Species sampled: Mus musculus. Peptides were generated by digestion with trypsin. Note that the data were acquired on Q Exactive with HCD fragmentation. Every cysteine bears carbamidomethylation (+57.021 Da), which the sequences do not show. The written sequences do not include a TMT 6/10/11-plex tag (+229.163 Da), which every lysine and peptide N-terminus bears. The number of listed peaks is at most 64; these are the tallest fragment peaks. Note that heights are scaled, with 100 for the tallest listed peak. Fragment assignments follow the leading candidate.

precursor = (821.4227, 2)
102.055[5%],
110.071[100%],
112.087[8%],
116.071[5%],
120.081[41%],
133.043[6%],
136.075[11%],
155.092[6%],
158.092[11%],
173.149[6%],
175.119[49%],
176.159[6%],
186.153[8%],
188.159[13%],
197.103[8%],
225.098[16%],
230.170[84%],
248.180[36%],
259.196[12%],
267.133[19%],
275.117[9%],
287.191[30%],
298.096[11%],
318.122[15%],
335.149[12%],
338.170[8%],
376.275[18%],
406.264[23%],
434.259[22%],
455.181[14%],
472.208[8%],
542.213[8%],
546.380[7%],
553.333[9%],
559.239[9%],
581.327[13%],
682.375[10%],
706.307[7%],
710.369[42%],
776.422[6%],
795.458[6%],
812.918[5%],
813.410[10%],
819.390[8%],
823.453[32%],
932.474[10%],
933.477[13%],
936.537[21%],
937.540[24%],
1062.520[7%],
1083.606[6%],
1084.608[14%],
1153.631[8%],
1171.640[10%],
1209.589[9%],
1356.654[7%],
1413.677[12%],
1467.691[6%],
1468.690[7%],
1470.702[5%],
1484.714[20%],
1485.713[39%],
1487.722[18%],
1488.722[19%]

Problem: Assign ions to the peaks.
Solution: 175.119 y1+ | 335.149 y2+ | 472.208 y3+ | 559.239 y4+ | 706.307 y5+ | 819.390 y6+ | 932.474 y7+ | 287.191 b1+ | 434.259 b2+ | 581.327 b3+ | 710.369 b4+ | 823.453 b5+ | 936.537 b6+ | 1083.606 b7+ | 158.092 y1-NH3+ | 318.122 y2-NH3+ | 455.181 y3-NH3+ | 542.213 y4-NH3+ | 259.196 a1+ | 406.264 a2+ | 553.333 a3+ | 682.375 a4+ | 795.458 a5+ | 197.103 internal SH-CO | 225.098 internal SH | 298.096 internal HC | 102.055 Imm-E | 110.071 Imm-H | 112.087 Imm-R-NH3 | 120.081 Imm-F | 133.043 Imm-C(cam) | 230.170 tag ion | 937.540 b6+ iso1

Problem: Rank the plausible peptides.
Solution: GFFELLFSHCR (prob. 99%)

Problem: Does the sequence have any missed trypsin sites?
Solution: Missed sites: 0.